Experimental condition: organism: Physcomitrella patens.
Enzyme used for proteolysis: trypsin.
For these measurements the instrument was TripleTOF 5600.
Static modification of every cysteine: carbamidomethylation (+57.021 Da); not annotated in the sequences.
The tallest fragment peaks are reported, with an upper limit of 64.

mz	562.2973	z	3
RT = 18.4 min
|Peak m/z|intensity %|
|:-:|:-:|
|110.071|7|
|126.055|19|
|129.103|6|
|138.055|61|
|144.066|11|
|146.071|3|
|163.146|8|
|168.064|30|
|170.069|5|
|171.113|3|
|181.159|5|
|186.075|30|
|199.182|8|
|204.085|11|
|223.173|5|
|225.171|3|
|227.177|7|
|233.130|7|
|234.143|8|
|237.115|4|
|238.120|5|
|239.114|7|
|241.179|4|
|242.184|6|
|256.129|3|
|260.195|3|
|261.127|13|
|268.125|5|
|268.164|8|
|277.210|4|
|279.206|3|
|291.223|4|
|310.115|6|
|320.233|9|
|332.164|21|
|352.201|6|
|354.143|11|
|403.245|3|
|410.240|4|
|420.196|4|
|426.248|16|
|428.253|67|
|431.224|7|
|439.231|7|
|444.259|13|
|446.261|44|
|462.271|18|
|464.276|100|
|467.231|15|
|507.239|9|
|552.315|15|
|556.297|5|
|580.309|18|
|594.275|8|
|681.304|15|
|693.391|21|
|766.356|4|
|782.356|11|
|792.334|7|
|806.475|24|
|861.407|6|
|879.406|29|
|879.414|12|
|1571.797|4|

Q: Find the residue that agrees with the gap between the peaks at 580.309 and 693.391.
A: The residue matching the gap of 113.082 is leucine or isoleucine (L/I), residue mass 113.084.

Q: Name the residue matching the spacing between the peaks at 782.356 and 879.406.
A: It works out to 97.050, which fits proline (P) (residue mass 97.053).

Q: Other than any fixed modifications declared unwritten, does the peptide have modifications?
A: The answer is no.

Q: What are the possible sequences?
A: LLDTHLIPTSSSGESK
Posterior probability: 99%

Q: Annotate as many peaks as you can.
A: [(234.143, "y2"), (507.239, "y5"), (594.275, "y6"), (681.304, "y7"), (782.356, "y8"), (879.406, "y9"), (1571.797, "y15"), (227.177, "b2"), (580.309, "b5"), (693.391, "b6"), (806.475, "b7"), (129.103, "y1-H2O"), (861.407, "y9-H2O"), (199.182, "a2"), (552.315, "a5"), (556.297, "prec-H2O^3"), (352.201, "int(THL)"), (354.143, "int(DTH)"), (110.071, "H immonium")]

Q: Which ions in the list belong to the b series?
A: b2, b5, b6 and b7.

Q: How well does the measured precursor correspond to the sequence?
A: The error is +1.3 ppm relative to the theoretical m/z of 562.2966.

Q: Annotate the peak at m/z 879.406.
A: m/z 879.406 represents y9, namely the last 9 residues (PTSSSGESK), charge 1+.